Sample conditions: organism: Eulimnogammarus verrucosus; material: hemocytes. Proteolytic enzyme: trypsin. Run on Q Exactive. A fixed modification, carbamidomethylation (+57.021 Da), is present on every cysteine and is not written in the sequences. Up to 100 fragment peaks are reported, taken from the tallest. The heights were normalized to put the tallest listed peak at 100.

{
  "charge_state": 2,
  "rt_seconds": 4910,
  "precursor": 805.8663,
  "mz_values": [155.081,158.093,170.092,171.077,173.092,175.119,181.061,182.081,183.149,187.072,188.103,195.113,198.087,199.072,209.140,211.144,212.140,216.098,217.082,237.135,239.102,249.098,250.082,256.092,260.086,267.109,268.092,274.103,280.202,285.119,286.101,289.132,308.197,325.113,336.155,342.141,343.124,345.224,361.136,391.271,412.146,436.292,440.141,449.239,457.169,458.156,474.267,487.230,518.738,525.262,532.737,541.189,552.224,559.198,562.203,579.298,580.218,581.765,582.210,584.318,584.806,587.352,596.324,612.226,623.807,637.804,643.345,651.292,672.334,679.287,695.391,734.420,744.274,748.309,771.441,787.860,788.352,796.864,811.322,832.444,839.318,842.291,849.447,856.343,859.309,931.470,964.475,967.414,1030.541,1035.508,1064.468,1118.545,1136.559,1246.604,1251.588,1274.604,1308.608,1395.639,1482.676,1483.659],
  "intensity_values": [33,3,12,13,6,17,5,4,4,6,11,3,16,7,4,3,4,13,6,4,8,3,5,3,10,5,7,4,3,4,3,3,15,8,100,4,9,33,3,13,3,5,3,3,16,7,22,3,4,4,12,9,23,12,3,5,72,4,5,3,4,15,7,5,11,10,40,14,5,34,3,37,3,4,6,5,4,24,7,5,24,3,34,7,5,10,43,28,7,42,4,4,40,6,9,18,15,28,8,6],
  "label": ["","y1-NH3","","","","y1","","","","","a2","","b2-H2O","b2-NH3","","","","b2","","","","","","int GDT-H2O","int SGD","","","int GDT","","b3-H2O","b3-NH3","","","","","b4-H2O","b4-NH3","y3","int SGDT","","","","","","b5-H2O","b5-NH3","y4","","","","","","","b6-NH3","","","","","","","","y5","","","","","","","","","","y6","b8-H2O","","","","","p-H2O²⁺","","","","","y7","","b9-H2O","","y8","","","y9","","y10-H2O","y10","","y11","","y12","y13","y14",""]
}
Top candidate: QSSGDTADDFIEGLR, 0.99
Modifications: none; Molecular formula: C66H103N19O28; Intensity explained: 41%; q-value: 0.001; Order taken from the database: G13-L14